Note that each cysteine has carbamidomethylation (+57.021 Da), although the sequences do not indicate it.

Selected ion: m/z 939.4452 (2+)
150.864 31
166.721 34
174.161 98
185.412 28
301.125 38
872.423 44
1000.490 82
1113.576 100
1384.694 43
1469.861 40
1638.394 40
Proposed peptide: EAYMGNVLQGGEGQAPTR [low]
Observed mass: 1876.876 Da
Peak labels:
mz,ion
1113.576,y11
1000.490,y10
872.423,y9

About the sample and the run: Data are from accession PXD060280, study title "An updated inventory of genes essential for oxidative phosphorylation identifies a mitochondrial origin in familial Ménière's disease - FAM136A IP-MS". Sample source (organism): Homo sapiens. Proteins were subjected to digestion with trypsin. The mass spectrometer used was Orbitrap Exploris 480, with HCD as the fragmentation method.